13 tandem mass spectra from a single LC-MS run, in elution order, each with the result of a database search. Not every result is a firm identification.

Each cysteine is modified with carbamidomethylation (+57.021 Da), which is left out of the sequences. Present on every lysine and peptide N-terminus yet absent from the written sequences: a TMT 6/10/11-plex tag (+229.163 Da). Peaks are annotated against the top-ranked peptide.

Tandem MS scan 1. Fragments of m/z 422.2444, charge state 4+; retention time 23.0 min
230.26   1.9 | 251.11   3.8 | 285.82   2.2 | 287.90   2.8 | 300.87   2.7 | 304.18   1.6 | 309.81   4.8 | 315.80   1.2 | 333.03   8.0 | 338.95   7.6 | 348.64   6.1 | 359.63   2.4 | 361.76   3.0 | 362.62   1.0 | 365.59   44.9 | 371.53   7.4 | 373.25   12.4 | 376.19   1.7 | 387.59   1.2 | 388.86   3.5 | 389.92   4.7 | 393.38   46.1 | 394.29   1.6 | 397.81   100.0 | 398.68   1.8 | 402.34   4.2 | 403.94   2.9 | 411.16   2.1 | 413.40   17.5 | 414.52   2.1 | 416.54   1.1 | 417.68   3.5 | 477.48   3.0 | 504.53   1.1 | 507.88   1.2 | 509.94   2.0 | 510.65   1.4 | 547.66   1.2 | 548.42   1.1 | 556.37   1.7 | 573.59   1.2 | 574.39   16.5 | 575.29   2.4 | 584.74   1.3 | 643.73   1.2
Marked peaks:
y(2) +TK 477.48
y(3) +P 574.39
precursor-H3PO4⁴⁺ 397.81
y(3) iso1 575.29
Top hit: RDSKS[Phospho]PTK
Estimated probability: 55%
Runners-up: RDS[Phospho]KSPTK, 40%
Localization is not certain.

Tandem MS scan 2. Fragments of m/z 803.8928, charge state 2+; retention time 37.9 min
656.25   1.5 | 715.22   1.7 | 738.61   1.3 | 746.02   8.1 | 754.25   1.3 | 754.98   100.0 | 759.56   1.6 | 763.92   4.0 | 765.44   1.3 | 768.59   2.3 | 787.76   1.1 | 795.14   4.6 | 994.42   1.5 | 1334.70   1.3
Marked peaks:
b(12)-H3PO4 1334.70
precursor-H3PO4²⁺ 754.98
Top hit: SS[Phospho]EAAHGATLPTR
Estimated probability: 40%
Runners-up: S[Phospho]SEAAHGATLPTR, 40%
Localization is not certain.

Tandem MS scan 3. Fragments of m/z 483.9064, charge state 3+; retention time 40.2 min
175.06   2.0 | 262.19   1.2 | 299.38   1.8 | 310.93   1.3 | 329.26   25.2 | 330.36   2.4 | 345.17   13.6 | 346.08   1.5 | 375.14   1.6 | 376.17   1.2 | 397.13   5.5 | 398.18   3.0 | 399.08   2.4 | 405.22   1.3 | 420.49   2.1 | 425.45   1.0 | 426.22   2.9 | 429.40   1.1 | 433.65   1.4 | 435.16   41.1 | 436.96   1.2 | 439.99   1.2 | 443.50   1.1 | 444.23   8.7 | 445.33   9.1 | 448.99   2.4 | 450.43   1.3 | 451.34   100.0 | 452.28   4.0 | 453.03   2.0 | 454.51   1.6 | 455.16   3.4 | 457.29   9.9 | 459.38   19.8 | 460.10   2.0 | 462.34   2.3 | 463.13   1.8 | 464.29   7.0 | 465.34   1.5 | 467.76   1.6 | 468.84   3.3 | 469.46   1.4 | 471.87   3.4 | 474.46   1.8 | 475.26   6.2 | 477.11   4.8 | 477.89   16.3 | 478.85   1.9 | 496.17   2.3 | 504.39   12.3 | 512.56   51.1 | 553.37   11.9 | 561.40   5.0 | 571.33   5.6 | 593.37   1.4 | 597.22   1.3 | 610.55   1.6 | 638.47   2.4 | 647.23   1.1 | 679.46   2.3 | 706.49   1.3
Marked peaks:
y(3) +PGR 329.26
y(4) +S[Phospho] 496.17
y(10)²⁺ 553.37
b(1) +D 345.17
b(6)²⁺ 420.49
b(10)²⁺ 638.47
y(10)-H3PO4²⁺ 504.39
b(8)-H3PO4²⁺ 512.56
precursor-H3PO4³⁺ 451.34
Top hit: DPLGARDS[Phospho]PGR
Estimated probability: 99%

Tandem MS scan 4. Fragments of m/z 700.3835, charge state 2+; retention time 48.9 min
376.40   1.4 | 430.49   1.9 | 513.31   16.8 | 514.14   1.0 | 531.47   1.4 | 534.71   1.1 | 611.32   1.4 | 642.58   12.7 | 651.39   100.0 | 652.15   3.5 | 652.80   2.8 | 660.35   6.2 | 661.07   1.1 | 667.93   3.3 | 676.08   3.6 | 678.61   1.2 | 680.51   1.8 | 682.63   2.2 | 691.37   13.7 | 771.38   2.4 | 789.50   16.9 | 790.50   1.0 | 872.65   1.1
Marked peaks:
y(6) 789.50
y(6)-H2O 771.38
y(7)-H3PO4 872.65
b(3)-H3PO4 513.31
precursor-H3PO4²⁺ 651.39
precursor-H2O²⁺ 691.37
b(3)-H3PO4 iso1 514.14
y(6) iso1 790.50
Top hit: TVT[Phospho]PASSAK
Estimated probability: 90%

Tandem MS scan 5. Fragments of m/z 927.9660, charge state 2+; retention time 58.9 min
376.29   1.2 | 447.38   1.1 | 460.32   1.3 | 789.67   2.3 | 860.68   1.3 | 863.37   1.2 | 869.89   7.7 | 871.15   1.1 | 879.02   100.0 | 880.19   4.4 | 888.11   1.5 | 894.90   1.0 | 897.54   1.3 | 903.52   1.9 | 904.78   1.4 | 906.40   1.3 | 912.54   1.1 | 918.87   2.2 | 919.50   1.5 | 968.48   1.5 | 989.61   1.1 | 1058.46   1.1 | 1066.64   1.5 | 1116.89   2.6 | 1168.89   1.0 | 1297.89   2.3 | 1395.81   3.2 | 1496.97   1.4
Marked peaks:
y(6) 789.67
y(12) 1395.81
b(8) 1066.64
y(12)-H3PO4 1297.89
b(7)-H3PO4 897.54
b(8)-H3PO4 968.48
precursor-H3PO4²⁺ 879.02
precursor-H2O²⁺ 918.87
Top hit: ETPAAS[Phospho]EAPSSAAK
Estimated probability: 95%

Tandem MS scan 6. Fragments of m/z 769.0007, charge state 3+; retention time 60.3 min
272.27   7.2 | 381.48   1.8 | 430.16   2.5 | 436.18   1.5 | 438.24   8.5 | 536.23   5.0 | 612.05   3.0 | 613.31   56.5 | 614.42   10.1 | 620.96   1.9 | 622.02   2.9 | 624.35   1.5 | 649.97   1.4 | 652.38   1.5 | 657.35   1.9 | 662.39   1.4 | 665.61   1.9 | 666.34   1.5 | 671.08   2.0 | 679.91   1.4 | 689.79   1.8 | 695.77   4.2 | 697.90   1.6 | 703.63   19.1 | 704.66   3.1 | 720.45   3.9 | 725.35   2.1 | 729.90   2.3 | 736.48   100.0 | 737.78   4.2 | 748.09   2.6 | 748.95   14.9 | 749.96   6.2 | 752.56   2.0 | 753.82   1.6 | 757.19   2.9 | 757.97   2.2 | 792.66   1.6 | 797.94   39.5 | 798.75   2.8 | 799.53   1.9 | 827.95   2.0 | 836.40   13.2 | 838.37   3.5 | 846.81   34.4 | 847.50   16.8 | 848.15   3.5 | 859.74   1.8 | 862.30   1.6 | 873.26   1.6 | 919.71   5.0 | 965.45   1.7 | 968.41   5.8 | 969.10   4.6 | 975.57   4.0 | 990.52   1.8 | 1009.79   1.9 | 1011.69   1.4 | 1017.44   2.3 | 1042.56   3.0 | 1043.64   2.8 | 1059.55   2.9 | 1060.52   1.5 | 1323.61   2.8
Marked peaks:
y(2) +PR 272.27
y(4) +PS[Phospho] 536.23
y(6)²⁺ +RS[Phospho] 430.16
y(14)²⁺ 846.81
b(3) +HMD 613.31
b(7) 975.57
y(14)-H3PO4²⁺ 797.94
b(13)-H3PO4²⁺ 836.40
b(15)-H3PO4²⁺ 968.41
y(4)-H3PO4 or y(10)-H2O³⁺ 438.24
precursor-H3PO4³⁺ 736.48
b(3) iso1 614.42
Top hit: HMDPPPAPMQDRS[Phospho]PS[Phospho]PR
Estimated probability: 99%

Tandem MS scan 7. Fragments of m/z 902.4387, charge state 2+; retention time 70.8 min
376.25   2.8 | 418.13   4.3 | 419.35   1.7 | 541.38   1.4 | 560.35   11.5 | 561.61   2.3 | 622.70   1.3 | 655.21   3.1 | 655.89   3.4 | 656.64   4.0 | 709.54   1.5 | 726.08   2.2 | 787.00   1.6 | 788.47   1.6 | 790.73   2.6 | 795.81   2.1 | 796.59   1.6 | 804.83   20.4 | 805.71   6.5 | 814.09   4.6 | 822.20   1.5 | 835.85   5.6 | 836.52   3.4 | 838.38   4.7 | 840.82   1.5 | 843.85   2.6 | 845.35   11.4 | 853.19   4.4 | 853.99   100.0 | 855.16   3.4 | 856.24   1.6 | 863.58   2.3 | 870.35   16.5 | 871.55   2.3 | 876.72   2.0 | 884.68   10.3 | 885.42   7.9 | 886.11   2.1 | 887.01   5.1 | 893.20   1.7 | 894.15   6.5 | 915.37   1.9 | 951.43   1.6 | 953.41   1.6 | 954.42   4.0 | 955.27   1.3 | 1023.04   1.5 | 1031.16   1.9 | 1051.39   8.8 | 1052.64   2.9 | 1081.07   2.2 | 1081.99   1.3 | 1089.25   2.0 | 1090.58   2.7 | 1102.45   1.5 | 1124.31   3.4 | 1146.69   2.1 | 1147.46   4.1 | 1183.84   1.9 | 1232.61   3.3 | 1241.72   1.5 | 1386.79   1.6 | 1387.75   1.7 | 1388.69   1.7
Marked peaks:
y(1) +K 376.25
y(3) +PS 560.35
y(6) +VQS[Phospho] 954.42
y(7) +P 1051.39
b(2) +ST 418.13
y(5)-NH3 838.38
y(7)-H3PO4 953.41
b(5)-H3PO4 655.21
b(9)-H3PO4 1146.69
y(6) iso1 955.27
Top hit: STPAS[Phospho]PVQS[Phospho]PSK
Estimated probability: 80%

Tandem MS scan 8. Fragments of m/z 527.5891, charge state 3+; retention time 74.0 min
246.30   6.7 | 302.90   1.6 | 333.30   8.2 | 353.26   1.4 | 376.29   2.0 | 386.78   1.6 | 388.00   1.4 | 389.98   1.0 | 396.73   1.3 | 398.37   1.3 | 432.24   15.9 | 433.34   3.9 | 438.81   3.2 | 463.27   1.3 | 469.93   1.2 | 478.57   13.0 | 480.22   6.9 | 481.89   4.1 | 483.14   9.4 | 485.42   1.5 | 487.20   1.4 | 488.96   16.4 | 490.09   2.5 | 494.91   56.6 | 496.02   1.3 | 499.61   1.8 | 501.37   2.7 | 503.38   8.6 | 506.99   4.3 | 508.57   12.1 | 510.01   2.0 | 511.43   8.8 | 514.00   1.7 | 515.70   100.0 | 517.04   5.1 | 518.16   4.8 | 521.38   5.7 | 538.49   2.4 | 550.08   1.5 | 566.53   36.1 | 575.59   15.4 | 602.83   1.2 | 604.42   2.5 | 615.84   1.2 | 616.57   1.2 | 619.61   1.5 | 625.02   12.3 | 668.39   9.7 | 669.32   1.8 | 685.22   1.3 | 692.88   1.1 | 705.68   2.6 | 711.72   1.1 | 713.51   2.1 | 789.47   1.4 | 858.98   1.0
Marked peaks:
y(2) +AR 246.30
y(3) +S 333.30
y(4) +V 432.24
y(5) +A 503.38
y(6) +T 604.42
b(6)²⁺ 438.81
b(9)²⁺ +TTA 575.59
b(10)²⁺ +V 625.02
b(11)²⁺ +S 668.39
b(9)-H2O²⁺ 566.53
a(2) 376.29
precursor-H3PO4³⁺ 494.91
y(4) iso1 433.34
Top hit: SSAS[Phospho]FSTTAVSAR
Estimated probability: 50%
Runners-up: SS[Phospho]ASFSTTAVSAR, 30%; S[Phospho]SASFSTTAVSAR, 10%; SSASFS[Phospho]TTAVSAR, 5%
Localization is not certain.

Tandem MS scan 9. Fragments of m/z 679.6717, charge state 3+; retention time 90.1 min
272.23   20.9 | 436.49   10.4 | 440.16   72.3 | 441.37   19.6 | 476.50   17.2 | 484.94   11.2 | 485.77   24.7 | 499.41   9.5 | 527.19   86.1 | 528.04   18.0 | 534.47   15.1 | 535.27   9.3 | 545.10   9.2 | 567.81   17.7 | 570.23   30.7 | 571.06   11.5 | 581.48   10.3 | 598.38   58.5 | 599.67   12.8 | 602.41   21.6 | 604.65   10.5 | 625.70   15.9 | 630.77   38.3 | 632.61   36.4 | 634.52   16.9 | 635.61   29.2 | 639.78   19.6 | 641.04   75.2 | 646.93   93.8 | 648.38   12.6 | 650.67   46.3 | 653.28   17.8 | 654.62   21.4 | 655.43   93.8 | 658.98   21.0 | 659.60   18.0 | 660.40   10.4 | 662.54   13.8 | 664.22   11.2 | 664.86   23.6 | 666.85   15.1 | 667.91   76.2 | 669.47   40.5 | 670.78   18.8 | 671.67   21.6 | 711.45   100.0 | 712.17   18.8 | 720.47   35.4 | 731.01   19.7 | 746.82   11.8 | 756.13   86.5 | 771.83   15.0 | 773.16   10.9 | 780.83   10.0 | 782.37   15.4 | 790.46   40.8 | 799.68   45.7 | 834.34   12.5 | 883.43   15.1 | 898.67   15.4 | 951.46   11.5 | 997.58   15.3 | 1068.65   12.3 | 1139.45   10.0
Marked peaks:
y(2) +PR 272.23
y(4) +PA 440.16
y(5) +S 527.19
y(6) +A 598.38
y(7) +A 669.47
y(9) +QT 898.67
y(12)²⁺ +YAA 602.41
y(13)²⁺ +G 630.77
b(7) 997.58
b(8) +A 1068.65
b(9) +A 1139.45
b(9)²⁺ 570.23
b(10)²⁺ +Q 634.52
b(12)²⁺ +TA 720.47
b(13)²⁺ +A 756.13
b(14)²⁺ +S 799.68
b(12)-H3PO4²⁺ 671.67
b(12)-H2O²⁺ 711.45
b(14)-H2O²⁺ 790.46
b(6) or b(16)-H3PO4²⁺ 834.34
b(16)²⁺ or b(17)-H3PO4²⁺ 883.43
precursor-H3PO4³⁺ 646.93
y(5) iso1 528.04
Top hit: SVS[Phospho]PPGYAAQTAASPAPR
Estimated probability: 95%

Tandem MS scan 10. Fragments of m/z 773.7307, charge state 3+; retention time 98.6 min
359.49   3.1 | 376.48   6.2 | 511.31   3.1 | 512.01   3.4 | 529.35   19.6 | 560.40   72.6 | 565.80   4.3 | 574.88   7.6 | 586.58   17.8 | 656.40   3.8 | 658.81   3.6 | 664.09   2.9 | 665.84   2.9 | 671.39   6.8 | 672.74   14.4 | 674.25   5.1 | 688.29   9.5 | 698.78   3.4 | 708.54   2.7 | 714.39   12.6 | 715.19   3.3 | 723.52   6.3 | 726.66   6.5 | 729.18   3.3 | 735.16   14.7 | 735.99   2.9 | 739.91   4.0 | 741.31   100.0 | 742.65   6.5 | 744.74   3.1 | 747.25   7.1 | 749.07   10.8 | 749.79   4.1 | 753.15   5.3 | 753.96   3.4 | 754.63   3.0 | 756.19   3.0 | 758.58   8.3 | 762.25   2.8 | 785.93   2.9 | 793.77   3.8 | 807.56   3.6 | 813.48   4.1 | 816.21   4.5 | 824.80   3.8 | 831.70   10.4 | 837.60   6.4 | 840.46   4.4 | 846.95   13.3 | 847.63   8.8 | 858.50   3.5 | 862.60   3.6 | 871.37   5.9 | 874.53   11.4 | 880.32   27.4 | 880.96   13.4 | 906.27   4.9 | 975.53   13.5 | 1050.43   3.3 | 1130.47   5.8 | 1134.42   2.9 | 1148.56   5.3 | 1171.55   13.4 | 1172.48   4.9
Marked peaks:
y(3) +PSK 560.40
y(4) +Q 688.29
y(5) +W 874.53
y(6) +T 975.53
y(8) +PV 1171.55
y(8)²⁺ 586.58
y(13)²⁺ 846.95
b(8) 1148.56
b(10)²⁺ +PV 672.74
b(11)²⁺ +T 723.52
b(3)-H3PO4 529.35
b(11)-H2O²⁺ 714.39
b(13)-H3PO4²⁺ 831.70
b(13)²⁺ or b(14)-H3PO4²⁺ 880.32
precursor-H3PO4³⁺ 741.31
y(8) iso1 1172.48
Top hit: ETS[Phospho]PISSHPVTWQPSK
Estimated probability: 85%
Runners-up: ET[Phospho]SPISSHPVTWQPSK, 10%
Localization is not certain.

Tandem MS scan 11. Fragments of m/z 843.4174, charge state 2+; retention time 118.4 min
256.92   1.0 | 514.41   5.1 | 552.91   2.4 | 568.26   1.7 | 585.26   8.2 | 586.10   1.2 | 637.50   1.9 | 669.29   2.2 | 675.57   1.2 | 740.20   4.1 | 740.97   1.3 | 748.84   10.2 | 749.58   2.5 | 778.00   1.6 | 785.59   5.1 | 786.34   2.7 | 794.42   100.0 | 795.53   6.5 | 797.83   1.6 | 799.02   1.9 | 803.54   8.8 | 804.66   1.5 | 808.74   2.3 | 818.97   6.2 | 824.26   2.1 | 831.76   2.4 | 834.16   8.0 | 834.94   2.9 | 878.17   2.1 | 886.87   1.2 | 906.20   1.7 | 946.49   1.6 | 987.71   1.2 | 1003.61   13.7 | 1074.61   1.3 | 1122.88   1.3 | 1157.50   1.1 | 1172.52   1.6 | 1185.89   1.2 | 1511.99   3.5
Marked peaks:
y(5) 585.26
b(3) +LGN 514.41
b(11) 1511.99
y(9)-H3PO4 1074.61
b(7)-H3PO4 1003.61
precursor-H3PO4²⁺ 794.42
precursor-H2O²⁺ 834.16
y(5) iso1 586.10
Top hit: LGNPYCS[Phospho]PTLVR
Estimated probability: 90%

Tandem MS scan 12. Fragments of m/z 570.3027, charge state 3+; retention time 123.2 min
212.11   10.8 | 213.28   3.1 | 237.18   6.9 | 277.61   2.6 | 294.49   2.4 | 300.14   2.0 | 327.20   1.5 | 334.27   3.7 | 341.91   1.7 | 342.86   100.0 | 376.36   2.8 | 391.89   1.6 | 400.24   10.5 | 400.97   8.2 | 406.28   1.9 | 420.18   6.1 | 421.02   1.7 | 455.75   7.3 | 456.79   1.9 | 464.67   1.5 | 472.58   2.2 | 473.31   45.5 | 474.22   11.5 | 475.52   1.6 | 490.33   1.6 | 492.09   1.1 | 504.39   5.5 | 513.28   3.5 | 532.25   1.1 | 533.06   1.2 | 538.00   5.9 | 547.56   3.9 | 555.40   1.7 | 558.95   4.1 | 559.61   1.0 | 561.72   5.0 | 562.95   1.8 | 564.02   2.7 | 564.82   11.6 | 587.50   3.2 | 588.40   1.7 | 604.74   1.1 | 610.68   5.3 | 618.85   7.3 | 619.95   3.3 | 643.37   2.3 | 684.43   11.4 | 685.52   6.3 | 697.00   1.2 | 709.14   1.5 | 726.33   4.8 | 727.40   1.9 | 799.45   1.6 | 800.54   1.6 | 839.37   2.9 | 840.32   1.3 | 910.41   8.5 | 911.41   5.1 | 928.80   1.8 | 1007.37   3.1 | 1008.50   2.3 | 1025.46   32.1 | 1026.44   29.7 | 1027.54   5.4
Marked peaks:
y(1) +K 376.36
y(2) +P 473.31
y(2)²⁺ 237.18
y(3) +N 587.50
y(4) +P 684.43
y(4)²⁺ 342.86
y(5) +D 799.45
y(5)²⁺ 400.24
b(4) 726.33
b(5) +L 839.37
b(5)²⁺ 420.18
b(6) +A 910.41
b(6)²⁺ 455.75
b(7) +D 1025.46
b(8)²⁺ +P 561.72
b(7)-H2O²⁺ 504.39
y(2) iso1 474.22
y(4) iso1 685.52
b(4) iso1 727.40
b(5) iso1 840.32
b(6) iso1 911.41
Top hit: SLS[Phospho]ELADPNPK
Estimated probability: 85%
Runners-up: S[Phospho]LSELADPNPK, 10%
Localization is not certain.

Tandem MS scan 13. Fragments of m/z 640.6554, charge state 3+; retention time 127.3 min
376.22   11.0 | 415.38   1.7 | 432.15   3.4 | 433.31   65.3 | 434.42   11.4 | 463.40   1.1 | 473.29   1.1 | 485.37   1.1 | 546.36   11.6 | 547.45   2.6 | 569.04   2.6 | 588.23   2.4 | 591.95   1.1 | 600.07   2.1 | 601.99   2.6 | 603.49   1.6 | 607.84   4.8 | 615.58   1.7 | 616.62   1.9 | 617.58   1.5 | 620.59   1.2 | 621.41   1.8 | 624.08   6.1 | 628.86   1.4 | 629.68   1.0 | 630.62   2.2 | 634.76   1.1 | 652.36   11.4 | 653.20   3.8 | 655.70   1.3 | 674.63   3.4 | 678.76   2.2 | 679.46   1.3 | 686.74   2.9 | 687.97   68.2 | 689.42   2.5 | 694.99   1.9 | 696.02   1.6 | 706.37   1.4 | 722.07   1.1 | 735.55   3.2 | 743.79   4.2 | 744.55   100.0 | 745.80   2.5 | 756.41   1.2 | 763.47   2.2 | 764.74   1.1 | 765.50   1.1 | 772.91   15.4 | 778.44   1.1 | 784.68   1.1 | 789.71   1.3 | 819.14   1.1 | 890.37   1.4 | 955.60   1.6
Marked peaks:
y(1) +K 376.22
y(2) +G 433.31
y(3) +L 546.36
y(5) +GA 674.63
b(9)²⁺ 588.23
b(11)²⁺ +AG 652.36
b(12)²⁺ +A 687.97
b(13)²⁺ +L 744.55
b(14)²⁺ +G 772.91
b(12)-H2O²⁺ 678.76
b(13)-H2O²⁺ 735.55
y(2) iso1 434.42
y(3) iso1 547.45
Top hit: SS[Phospho]SSTMLDGAGALGK
Estimated probability: 25%
Runners-up: SSSS[Phospho]TMLDGAGALGK, 20%; SSS[Phospho]STMLDGAGALGK, 20%; SSSST[Phospho]MLDGAGALGK, 20%
Localization is not certain.

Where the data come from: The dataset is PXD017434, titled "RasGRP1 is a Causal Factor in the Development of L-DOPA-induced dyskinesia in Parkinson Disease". Source species: Mus musculus. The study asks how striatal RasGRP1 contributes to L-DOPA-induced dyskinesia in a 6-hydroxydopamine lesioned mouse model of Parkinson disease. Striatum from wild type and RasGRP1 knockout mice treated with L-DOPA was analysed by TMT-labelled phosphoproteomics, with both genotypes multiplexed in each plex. Striatum lysed in RIPA, acetone precipitated, reduced/alkylated, trypsin digested, TMT labelled and pooled; phosphopeptides enriched with Fe-NTA; nanoLC on PepMap C18 (240 min gradient), Orbitrap Fusion SPS-MS3. Conditions of this sample: material: striatum; treatment: L-DOPA; extract: phosphopeptide enrichment (Fe-NTA). The protease used was trypsin. Acquired on Orbitrap Fusion with CID. MS2 resolution: low (0.5 m/z tolerance).